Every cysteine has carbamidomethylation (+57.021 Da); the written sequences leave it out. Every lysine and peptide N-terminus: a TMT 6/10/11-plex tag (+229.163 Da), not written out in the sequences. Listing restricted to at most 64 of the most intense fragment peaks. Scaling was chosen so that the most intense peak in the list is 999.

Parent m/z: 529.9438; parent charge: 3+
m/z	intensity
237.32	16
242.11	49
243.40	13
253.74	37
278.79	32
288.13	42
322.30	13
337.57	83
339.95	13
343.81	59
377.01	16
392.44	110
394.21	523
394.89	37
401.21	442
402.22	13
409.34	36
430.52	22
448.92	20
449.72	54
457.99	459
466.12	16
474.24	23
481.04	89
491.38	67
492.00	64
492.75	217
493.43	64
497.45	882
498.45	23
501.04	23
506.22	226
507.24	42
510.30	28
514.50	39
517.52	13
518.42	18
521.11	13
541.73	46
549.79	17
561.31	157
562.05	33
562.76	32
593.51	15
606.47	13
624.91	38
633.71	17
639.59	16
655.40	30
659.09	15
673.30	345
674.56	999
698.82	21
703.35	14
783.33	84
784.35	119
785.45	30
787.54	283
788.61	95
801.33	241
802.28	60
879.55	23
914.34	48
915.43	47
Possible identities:
1. VTMILQS(ph)PSFR [0.99]
Mods: phosphorylation on S7 | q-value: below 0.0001
Annotated peaks: 253.74 -> y4++; 288.13 -> y5-H3PO4++; 337.57 -> y5++ or b4++; 394.21 -> b5++; 401.21 -> y6++; 457.99 -> y7++; 492.75 -> b7-H3PO4++; 497.45 -> parent-H3PO4+++; 506.22 -> y4+; 507.24 -> y4+ iso1; 514.50 -> y8++; 561.31 -> b3+; 673.30 -> y5+; 674.56 -> b4+; 703.35 -> y6-H3PO4+; 783.33 -> y6-H2O+; 784.35 -> y6-NH3+; 785.45 -> y6-NH3+ iso1; 787.54 -> b5+; 788.61 -> b5+ iso1; 801.33 -> y6+; 802.28 -> y6+ iso1; 914.34 -> y7+

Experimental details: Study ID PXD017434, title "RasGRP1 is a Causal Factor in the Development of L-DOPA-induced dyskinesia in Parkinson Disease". The specimen is from Mus musculus. Experimental condition: material: striatum; treatment: L-DOPA; extract: phosphopeptide enrichment (Fe-NTA). Digest: trypsin. MS/MS on Orbitrap Fusion, fragmentation by CID. Fragment m/z values are accurate only to about 0.5.